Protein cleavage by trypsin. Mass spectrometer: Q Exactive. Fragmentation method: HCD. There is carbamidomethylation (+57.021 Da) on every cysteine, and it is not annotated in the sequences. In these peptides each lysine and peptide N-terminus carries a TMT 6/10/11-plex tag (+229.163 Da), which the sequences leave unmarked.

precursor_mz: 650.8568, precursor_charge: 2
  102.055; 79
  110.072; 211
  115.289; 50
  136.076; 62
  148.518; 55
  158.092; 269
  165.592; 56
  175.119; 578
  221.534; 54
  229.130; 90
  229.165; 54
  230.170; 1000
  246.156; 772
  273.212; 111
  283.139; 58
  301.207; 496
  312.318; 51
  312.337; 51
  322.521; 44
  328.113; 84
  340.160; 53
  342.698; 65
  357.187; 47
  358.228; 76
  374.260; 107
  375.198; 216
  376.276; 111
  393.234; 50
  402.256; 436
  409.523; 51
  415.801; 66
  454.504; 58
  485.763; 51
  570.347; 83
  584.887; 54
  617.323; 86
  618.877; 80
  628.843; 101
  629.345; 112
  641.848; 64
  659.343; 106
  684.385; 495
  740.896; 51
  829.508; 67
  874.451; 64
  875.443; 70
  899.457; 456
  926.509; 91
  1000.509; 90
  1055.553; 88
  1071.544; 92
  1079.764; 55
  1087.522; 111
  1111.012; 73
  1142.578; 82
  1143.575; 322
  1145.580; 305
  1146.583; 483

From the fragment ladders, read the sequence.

Precursor m/z 650.8568 at 2+ works out to 1299.699 Da neutral mass.

y series, C-terminal end first, starting from the mass of water plus a proton (19.018):
y1 175.119: +156.101 = R
y2 246.156: +71.037 = A
y3 375.198: +129.042 = E
y5 617.323: +242.125 = possibly E + L/I (order not shown)
y(n) 899.457: +282.134 = a gap of unknown composition
y(n) 1000.509: +101.052 = T
Last y ion to whole peptide (MH+): 300.20 = A with the terminal +229.16

b series read N-terminus first; origin at a proton (1.007):
b1 301.207: +300.200 = A with the terminal +229.16
b2 402.256: +101.049 = T
b4 570.347: +168.091 = possibly A + P (order not shown)
b5 684.385: +114.038 = N
b7 926.509: +242.124 = possibly E + L/I (order not shown)
b8 1055.553: +129.044 = E
Mass difference, last b ion to MH+ minus H2O: 227.14 = possibly A + R, or L/I + N, or Q + V (order not shown)

The steps fix AT[gap 168.091]N[gap 242.124]EAR, where a mass stands for residues that they leave open.

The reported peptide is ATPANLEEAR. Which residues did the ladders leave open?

168.091 = PA (calculated 168.090)
242.124 = LE (calculated 242.127)
Peptide mass: 1299.699 Da (calculated).

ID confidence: 0.99
Matched peaks: 230.170 tag ion | 246.156 y2 | 175.119 y1 | 301.207 b1 | 684.385 b5 | 899.457 y8 | 402.256 b2 | 158.092 y1-NH3 | 375.198 y3 | 273.212 a1 | 374.260 a2 | 926.509 b7 | 1000.509 y9 | 229.130 y2-NH3 | 1055.553 b8 | 617.323 y5 | 570.347 b4 | 102.055 immonium E | 641.848 precursor-H2O 2+ | 283.139 internal-PAN | 357.187 y3-H2O